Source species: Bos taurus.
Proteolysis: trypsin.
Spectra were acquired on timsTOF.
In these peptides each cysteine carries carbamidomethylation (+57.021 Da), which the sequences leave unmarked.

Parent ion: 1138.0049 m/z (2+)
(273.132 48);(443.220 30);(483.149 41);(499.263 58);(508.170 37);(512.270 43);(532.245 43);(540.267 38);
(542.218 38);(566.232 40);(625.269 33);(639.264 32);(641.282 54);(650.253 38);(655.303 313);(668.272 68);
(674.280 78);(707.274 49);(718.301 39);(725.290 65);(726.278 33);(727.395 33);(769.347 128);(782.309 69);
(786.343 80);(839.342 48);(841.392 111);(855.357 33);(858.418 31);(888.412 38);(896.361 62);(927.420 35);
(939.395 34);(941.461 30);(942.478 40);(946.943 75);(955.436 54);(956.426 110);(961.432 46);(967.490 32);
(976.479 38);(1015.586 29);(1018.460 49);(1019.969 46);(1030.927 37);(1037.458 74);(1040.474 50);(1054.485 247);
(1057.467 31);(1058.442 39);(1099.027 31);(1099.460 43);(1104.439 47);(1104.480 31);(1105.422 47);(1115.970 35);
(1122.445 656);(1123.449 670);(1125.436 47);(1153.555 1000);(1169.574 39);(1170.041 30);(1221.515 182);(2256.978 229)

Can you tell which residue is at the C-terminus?
Methionine, symbol M.

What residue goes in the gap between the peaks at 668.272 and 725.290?
The gap amounts to 57.018; the matching residue is glycine (G) at residue mass 57.021.

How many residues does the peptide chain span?
The peptide is 22 residues long.

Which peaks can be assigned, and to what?
y4-NH3 483.149, internal NWVV 499.263, b5 542.218, b6 655.303, y6 668.272, y7 725.290, b7 769.347, y8 782.309, y9 839.342, y10 896.361, b8 955.436, b9-NH3 1037.458, b9 1054.485, y12-H2O 1104.439, y12-NH3 1105.422, y12 1122.445, y12 13C 1123.449, b10 1153.555, y13 1221.515

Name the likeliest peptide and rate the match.
DPSQNINWVVPEGGGGPAYNGM(+15.99)
Assignment confidence: 0.99

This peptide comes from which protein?
Electron transfer flavoprotein-ubiquinone oxidoreductase, mitochondrial (ETFDH, Q2KIG0), residues 596 to 617.

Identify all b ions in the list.
b5, b6, b7, b8, b9 and b10.